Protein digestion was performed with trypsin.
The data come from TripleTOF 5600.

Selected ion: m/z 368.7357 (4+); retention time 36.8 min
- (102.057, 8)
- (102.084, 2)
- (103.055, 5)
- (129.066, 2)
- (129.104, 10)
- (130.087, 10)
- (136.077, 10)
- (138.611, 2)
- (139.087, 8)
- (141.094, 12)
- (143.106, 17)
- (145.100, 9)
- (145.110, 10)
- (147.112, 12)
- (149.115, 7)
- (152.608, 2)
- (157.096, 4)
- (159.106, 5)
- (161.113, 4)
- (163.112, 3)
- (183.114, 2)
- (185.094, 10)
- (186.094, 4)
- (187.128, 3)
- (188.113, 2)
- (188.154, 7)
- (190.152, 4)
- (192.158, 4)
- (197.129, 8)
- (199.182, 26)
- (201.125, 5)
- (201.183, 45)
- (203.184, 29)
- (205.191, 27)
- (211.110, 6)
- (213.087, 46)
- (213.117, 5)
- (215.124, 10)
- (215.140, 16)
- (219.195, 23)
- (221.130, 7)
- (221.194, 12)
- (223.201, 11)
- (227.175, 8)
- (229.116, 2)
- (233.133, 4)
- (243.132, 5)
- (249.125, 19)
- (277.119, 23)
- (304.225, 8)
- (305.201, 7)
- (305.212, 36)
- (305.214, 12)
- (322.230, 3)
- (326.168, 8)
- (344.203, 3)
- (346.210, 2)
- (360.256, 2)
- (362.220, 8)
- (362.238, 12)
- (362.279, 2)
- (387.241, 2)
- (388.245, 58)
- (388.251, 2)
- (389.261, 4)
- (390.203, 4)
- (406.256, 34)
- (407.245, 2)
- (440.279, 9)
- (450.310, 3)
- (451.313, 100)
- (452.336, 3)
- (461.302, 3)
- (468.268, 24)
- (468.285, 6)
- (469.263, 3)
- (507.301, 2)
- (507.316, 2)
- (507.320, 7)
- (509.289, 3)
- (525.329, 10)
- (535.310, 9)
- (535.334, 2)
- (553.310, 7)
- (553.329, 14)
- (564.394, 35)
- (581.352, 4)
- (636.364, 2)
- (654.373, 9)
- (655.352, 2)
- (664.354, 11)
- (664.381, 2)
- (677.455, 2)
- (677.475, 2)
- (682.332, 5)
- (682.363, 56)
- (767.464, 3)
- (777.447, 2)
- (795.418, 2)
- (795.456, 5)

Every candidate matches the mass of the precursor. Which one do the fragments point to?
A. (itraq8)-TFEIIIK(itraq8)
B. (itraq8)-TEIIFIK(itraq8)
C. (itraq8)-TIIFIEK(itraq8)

Select A ((itraq8)-TFEIIIK(itraq8)). b and y ions matched: 7 for A, 4 for B and 2 for C.

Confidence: 0.90
Close rivals: (itraq8)-TFEILIK(itraq8) | 0.05
Peak identities (best match): 451.313 y1+ | 682.363 b3+ | 564.394 y2+ | 406.256 b1+ | 553.329 b2+ | 664.354 b3-H2O+ | 525.329 a2+ | 654.373 a3+ | 535.310 b2-H2O+ | 795.456 b4+ | 777.447 b4-H2O+ | 677.475 y3+